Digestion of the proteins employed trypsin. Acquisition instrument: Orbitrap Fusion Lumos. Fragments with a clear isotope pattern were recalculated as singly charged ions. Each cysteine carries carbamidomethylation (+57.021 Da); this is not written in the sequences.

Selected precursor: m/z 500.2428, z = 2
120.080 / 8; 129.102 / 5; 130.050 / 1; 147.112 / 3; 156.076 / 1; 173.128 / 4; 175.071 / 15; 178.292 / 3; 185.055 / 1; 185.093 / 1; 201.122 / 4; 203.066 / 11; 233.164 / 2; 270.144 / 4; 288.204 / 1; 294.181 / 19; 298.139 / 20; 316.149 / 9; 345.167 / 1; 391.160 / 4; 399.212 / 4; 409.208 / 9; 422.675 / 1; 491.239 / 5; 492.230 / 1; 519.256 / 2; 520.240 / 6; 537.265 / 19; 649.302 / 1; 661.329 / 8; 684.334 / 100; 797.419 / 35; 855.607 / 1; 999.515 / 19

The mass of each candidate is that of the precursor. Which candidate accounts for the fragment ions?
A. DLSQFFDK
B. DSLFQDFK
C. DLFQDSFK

The answer is B.

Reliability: 0.99
Annotated peaks:
y(5)	684.334
y(6)	797.419
b(3)-H2O	298.139
y(4)	537.265
y(2)	294.181
a(2)	175.071
b(2)	203.066
y(3)	409.208
b(3)	316.149
imm F	120.080
y(4)-NH3	520.240
precursor-H2O++	491.239
y(1)-H2O	129.102
FQD internal	391.160
SL internal	201.122
SL-CO internal	173.128
y(6)++	399.212
y(1)	147.112
y(4)-H2O	519.256
b(2)-H2O	185.055